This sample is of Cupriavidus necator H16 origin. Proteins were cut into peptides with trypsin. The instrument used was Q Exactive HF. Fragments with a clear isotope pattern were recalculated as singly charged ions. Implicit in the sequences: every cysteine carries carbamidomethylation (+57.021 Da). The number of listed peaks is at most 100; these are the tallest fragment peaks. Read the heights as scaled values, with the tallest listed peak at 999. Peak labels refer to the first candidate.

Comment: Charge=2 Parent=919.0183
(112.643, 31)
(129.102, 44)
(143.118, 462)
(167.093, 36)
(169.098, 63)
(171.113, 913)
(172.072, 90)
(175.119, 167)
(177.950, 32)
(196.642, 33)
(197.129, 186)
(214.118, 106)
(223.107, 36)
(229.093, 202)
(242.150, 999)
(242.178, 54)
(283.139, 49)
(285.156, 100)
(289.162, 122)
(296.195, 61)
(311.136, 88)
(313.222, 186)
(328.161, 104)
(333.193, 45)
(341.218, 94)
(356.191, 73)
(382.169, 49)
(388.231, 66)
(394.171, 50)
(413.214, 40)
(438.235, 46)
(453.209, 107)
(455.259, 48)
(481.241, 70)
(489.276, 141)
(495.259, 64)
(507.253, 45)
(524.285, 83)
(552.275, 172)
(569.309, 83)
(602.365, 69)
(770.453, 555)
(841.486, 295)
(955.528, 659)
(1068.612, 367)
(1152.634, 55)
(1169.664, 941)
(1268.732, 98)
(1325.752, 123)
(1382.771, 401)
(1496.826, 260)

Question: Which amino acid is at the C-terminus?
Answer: The residue is arginine (R).

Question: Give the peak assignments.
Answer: y1 at 175.119, y2 at 289.162, y3 at 388.231, y4 at 489.276, y5 at 602.365, y7 at 770.453, y8 at 841.486, y9 at 955.528, y10 at 1068.612, y11 at 1169.664, y12 at 1268.732, y13 at 1325.752, y14 at 1382.771, y15 at 1496.826, b2 at 171.113, b3 at 242.150, b4 at 341.218, b5 at 455.259, b7 at 569.309, y11-NH3 at 1152.634, b5-NH3 at 438.235, b6-NH3 at 495.259, b7-NH3 at 552.275, a2 at 143.118, a4 at 313.222, internal-AP at 169.098, internal-NG at 172.072, internal-VN at 214.118, internal-NGG at 229.093, internal-NAP at 283.139, internal-AVN at 285.156, internal-VNGG at 328.161, internal-AAVN at 356.191

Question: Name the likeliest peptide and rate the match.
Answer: VAAVNGGVTINAPALTVNR, 0.99

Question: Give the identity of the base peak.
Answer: The ion at m/z 242.150 is b3, corresponding to the first 3 residues (VAA), charge 1+.

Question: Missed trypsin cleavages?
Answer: No site was missed.